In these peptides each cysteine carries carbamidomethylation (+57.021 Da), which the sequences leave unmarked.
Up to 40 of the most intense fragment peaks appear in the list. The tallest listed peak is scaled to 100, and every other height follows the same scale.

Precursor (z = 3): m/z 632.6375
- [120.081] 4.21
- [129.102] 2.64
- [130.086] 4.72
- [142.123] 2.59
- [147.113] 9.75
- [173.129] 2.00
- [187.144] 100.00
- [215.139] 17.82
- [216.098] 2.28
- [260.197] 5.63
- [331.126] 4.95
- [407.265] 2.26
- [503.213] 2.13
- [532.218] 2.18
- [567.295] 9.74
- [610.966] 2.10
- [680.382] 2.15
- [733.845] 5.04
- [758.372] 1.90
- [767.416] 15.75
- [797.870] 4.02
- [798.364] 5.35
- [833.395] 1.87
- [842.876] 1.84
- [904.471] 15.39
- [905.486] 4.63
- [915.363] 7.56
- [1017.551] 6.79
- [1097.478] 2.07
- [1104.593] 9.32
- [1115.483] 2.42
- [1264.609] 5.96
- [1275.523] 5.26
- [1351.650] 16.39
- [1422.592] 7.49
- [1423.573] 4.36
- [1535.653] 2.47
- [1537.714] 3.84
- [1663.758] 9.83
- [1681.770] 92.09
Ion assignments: y(1) +K at 147.113, y(2) +I at 260.197, y(3) +F at 407.265, y(4) +C at 567.295, y(5) +I at 680.382, y(6) +S at 767.416, y(7) +H at 904.471, y(8) +L at 1017.551, y(9) +S at 1104.593, y(10) +C at 1264.609, y(11) +S at 1351.650, y(12) 2+ +D at 733.845, y(13) +A at 1537.714, y(14) 2+ +G at 797.870, y(15) +S at 1681.770, b(2) +TI at 215.139, y(1)-H2O at 129.102, y(1)-NH3 at 130.086, y(15)-H2O at 1663.758, a(2) at 187.144, int SGA at 216.098, int SGAD at 331.126, Imm-F at 120.081
Best match: TISGADSCSLHSICFIK - 0.99
Bond coverage: 15 of 16
Protein: Nucleoporin Nup43 (LOC113496447, A0A7E5VT44)
Location: 156-172
Precursor neutral mass: 1894.891 Da
Residues the ladder does not order: T1-I2

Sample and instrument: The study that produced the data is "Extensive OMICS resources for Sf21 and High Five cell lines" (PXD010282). The study covers Spodoptera frugiperda and Trichoplusia ni. The sample: strain: High Five; material: cells; extract: tryptic peptides, high pH reversed-phase prefractionated; method: MaxQuant Andromeda peak list, HCD FTMS. Proteolysis: trypsin. These are deconvoluted peaks, so an ion of higher charge, the precursor included, can appear at its 1+ m/z.